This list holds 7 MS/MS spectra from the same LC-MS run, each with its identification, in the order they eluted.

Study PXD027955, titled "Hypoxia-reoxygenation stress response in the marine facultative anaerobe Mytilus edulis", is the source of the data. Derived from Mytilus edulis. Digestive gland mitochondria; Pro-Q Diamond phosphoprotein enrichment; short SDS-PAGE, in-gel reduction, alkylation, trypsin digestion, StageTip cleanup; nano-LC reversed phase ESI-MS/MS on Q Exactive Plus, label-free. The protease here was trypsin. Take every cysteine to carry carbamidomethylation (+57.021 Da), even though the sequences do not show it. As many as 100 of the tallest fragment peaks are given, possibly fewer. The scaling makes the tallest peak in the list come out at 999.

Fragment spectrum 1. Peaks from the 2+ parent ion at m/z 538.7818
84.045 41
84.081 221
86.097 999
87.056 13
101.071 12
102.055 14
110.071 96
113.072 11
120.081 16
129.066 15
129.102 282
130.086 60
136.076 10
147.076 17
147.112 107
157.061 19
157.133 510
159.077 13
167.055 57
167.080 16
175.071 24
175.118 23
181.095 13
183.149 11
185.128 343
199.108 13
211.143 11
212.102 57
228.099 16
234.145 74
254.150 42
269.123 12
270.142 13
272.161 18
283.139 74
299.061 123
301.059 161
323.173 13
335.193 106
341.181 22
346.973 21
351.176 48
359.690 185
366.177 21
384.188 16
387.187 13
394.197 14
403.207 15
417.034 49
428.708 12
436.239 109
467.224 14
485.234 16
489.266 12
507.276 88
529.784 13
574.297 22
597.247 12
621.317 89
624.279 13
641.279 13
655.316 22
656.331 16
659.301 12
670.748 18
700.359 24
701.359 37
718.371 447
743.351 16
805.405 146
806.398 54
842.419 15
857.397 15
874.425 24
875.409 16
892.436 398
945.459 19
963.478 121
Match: LASSPNATTSK
How sure: almost certain
Monoisotopic mass: 1075.5510 Da; Precursor mass error: -1.8 ppm
Matched peaks:
84.081: imm(K-17)
86.097: imm(L/I)
87.056: imm(N)
129.102: y1-18
130.086: y1-17
147.076: int SS-28
147.112: y1
157.061: int SS-18
157.133: a2
159.077: int AS
175.071: int SS
185.128: b2
212.102: int PN
234.145: y2
254.150: b3-18
272.161: b3
283.139: int PNA
335.193: y3
341.181: b4-18
351.176: y7-17(2+)
359.690: y7(2+)
384.188: int PNAT
394.197: y8-18(2+)
403.207: y8(2+)
436.239: y4
485.234: int PNATT
489.266: y5-18
507.276: y5
529.784: parent-18(2+)
621.317: y6
700.359: y7-18
718.371: y7
805.405: y8
874.425: y9-18
875.409: y9-17
892.436: y9
945.459: y10-18
963.478: y10

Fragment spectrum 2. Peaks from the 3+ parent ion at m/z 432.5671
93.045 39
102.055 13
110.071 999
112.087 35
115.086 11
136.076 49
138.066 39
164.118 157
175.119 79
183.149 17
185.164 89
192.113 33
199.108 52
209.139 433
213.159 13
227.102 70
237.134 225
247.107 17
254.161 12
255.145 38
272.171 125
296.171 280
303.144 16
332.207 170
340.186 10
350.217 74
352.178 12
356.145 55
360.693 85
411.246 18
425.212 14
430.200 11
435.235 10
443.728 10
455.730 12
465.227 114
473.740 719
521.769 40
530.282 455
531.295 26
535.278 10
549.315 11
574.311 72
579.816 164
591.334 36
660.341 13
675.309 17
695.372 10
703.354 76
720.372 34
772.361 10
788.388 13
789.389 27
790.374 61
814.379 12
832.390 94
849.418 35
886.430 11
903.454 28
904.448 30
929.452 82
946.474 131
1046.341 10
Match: HVLPEEYRPR
How sure: almost certain
Monoisotopic mass: 1294.6782 Da; Precursor mass error: +1.0 ppm
Matched peaks:
102.055: imm(E)
110.071: imm(H)
112.087: imm(R-17)
136.076: imm(Y)
175.119: y1
185.164: int VL-28
199.108: int PE-28
209.139: a2
213.159: int VL
227.102: int PE
237.134: b2
254.161: y2-18
255.145: y2-17
272.171: y2
296.171: y4(2+)
332.207: b3-18
340.186: int LPE
350.217: b3
352.178: y5-17(2+)
356.145: int PEE
360.693: y5(2+)
411.246: y3-17
425.212: y6(2+)
465.227: y7-17(2+)
473.740: y7(2+)
521.769: y8-17(2+)
530.282: y8(2+)
574.311: y4-17
579.816: y9(2+)
591.334: y4
675.309: int PEEYR
703.354: y5-17
720.372: y5
772.361: int PEEYRP
832.390: y6-17
849.418: y6
929.452: y7-17
946.474: y7

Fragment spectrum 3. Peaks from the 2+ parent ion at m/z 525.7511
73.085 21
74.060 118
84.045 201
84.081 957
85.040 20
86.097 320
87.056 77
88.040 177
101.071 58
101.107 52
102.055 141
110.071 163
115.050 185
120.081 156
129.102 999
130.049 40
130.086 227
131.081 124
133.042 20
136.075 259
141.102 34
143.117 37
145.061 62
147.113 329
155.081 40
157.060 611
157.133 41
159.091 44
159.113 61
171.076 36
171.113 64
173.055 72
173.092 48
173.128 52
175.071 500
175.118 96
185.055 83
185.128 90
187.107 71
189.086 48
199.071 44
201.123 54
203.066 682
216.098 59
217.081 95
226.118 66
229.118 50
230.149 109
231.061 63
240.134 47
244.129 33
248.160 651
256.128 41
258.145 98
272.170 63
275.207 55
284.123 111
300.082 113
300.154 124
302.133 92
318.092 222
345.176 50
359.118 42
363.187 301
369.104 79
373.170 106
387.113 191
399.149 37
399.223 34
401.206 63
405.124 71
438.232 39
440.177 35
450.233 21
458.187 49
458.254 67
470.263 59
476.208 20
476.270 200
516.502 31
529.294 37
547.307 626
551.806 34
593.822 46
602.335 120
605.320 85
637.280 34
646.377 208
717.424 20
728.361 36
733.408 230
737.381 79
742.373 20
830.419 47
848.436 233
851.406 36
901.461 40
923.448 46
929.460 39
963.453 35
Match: SDDSVALDTK
How sure: almost certain
Monoisotopic mass: 1049.4877 Da; Precursor mass error: -0.0 ppm
Matched peaks:
74.060: imm(T)
84.081: imm(K-17)
86.097: imm(L/I)
88.040: imm(D)
101.107: imm(K)
129.102: y1-18
130.086: y1-17
143.117: int VA-28
147.113: y1
157.133: int AL-28
159.113: int SV-28
171.113: int VA
175.071: a2
185.055: b2-18
185.128: int AL
187.107: int SV
189.086: int DT-28
199.071: int DT-18
201.123: int LD-28
203.066: b2
217.081: int DT
229.118: int LD
230.149: y2-18
231.061: int DD
240.134: int SVA-18
248.160: y2
258.145: int SVA
284.123: int DSV-18
300.082: b3-18
300.154: int ALD
302.133: int DSV
318.092: b3
345.176: y3-18
363.187: y3
373.170: int DSVA
387.113: b4-18
399.223: int VALD
405.124: b4
476.270: y4
529.294: y5-18
547.307: y5
646.377: y6
733.408: y7
830.419: y8-18
848.436: y8
963.453: y9

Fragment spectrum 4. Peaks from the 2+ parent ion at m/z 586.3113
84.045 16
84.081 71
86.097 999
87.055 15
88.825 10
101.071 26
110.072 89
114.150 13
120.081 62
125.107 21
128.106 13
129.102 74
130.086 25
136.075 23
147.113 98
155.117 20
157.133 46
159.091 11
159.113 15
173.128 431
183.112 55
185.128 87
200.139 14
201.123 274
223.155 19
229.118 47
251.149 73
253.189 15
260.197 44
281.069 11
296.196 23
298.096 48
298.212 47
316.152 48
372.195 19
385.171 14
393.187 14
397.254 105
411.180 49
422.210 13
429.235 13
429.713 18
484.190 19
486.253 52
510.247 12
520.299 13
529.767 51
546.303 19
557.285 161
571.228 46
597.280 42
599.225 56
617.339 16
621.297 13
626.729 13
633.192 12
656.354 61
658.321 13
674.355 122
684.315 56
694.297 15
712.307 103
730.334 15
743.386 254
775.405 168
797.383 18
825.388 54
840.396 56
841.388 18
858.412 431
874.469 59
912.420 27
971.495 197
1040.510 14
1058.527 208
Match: LSLDSVCHLK
How sure: almost certain
Monoisotopic mass: 1170.6067 Da; Precursor mass error: +1.2 ppm
Matched peaks:
84.081: imm(K-17)
86.097: imm(L/I)
110.072: imm(H)
129.102: y1-18
130.086: y1-17
147.113: y1
173.128: a2
183.112: b2-18
201.123: b2
223.155: int HL-28
229.118: int LD
251.149: int HL
260.197: y2
296.196: b3-18
298.096: int CH
316.152: int SLD
372.195: y6(2+)
397.254: y3
411.180: int CHL
429.235: b4
429.713: y7(2+)
486.253: y8(2+)
510.247: int VCHL
529.767: y9(2+)
557.285: y4
656.354: y5
743.386: y6
840.396: y7-18
841.388: y7-17
858.412: y7
912.420: b8
971.495: y8
1040.510: y9-18
1058.527: y9

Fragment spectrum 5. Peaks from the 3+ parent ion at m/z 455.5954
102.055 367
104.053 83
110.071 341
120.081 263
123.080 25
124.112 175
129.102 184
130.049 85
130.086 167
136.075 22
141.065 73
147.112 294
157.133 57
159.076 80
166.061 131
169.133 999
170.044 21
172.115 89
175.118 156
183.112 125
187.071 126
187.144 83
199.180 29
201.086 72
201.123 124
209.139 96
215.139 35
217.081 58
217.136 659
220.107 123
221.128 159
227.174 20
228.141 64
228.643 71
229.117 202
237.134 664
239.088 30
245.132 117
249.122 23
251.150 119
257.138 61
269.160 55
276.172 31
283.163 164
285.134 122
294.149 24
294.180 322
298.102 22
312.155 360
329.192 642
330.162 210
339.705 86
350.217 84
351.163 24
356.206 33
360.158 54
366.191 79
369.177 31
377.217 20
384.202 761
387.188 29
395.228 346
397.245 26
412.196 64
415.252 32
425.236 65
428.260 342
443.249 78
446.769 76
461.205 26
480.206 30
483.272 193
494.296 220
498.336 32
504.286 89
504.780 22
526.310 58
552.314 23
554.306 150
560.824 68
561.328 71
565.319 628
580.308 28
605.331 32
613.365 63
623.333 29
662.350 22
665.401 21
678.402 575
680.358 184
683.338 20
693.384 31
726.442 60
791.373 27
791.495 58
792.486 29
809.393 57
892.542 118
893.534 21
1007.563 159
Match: LMLDTILHVPGR
How sure: almost certain
Monoisotopic mass: 1363.7646 Da; Precursor mass error: -0.2 ppm
Matched peaks:
104.053: imm(M)
110.071: imm(H)
175.118: y1
217.136: a2
245.132: b2
283.163: y5(2+)
312.155: int LDT-18
329.192: y3
330.162: int LDT
339.705: y6(2+)
350.217: int LHV
360.158: int MLD
428.260: y4
443.249: int LDTI
446.769: y8(2+)
461.205: int MLDT
504.286: y9(2+)
552.314: y10-17(2+)
560.824: y10(2+)
561.328: y10(2+)+i
565.319: y5
678.402: y6
892.542: y8
1007.563: y9
Looks chimeric with: VHFVAEGEVTFK (3+, m/z 454.91): y1 147.112, b2 237.134, y2 294.180, b3 384.202, y3 395.228, b4 483.272, y4 494.296, b5 554.306, y6 680.358

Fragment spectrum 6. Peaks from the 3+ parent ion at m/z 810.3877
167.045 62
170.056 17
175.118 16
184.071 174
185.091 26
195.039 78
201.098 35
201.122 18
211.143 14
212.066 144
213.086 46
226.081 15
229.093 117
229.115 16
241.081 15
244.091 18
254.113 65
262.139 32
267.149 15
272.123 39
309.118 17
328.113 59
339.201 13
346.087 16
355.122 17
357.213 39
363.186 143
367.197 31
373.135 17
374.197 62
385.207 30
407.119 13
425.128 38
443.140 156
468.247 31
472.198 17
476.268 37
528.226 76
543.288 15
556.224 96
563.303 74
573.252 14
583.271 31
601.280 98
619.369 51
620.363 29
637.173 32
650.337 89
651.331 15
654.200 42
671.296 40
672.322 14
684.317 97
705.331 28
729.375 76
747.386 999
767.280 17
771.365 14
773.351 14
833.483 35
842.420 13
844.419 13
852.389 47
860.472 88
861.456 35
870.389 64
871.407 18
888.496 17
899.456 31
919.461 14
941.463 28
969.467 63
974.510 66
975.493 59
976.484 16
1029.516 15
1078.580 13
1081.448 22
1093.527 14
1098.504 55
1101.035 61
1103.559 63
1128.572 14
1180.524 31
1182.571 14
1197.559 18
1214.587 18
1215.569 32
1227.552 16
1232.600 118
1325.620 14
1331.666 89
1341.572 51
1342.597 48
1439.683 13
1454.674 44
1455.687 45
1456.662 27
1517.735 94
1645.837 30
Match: NNPDDDLKWVEENIPSSITDK
How sure: almost certain
Monoisotopic mass: 2428.1394 Da; Precursor mass error: +0.8 ppm
Matched peaks:
185.091: int PS
201.098: a2
201.122: int SI
211.143: int IP
212.066: b2-17
213.086: int PD
226.081: int EN-18
229.093: b2
244.091: int EN
254.113: int PSS-18
262.139: y2
272.123: int PSS
309.118: b3-17
328.113: int PDD
346.087: int DDD
355.122: int EEN-18
357.213: int DLK
363.186: y3
373.135: int EEN
374.197: y7(2+)
385.207: int IPSS
443.140: int PDDD
476.268: y4
543.288: int DLKW
556.224: int PDDDL
563.303: y5
601.280: int PSSITD
650.337: y6
654.200: b6-17
684.317: int PDDDLK
729.375: y7-18
747.386: y7
767.280: b7-17
860.472: y8
974.510: y9
1081.448: b9-17
1101.035: y19(2+)
1103.559: y10
1180.524: b10-17
1197.559: b10
1214.587: y11-18
1215.569: y11-17
1232.600: y11
1331.666: y12
1517.735: y13
1645.837: y14

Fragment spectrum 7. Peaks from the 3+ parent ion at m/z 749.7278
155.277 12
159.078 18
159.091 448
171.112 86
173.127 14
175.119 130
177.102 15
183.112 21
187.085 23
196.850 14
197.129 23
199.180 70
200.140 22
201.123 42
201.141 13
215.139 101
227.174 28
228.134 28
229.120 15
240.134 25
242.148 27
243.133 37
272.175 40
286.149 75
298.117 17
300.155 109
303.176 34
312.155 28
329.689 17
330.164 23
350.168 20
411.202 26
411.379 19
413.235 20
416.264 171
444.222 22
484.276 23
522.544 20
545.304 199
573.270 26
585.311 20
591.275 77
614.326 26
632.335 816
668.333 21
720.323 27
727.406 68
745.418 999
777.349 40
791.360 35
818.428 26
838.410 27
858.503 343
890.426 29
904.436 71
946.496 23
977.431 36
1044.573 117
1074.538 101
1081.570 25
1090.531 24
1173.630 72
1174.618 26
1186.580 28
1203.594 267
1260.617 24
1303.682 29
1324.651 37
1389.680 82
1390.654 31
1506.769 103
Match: GLELAEKGFEEWLLSELQR
How sure: almost certain
Monoisotopic mass: 2246.1583 Da; Precursor mass error: +1.5 ppm
Matched peaks:
159.091: imm(W)
171.112: b2
173.127: int LS-28
175.119: y1
183.112: int LS-18
199.180: int LL-28
201.123: int LS
215.139: int LE-28
227.174: int LL
242.148: int LQ
243.133: int LE
286.149: y2-17
300.155: b3
303.176: y2
312.155: int LSE-18
330.164: int LSE
413.235: b4
416.264: y3
484.276: b5
545.304: y4
614.326: y5-18
632.335: y5
727.406: y6-18
745.418: y6
858.503: y7
1044.573: y8
1074.538: b10
1173.630: y9
1186.580: b11-17
1203.594: b11
1389.680: b12
1506.769: y12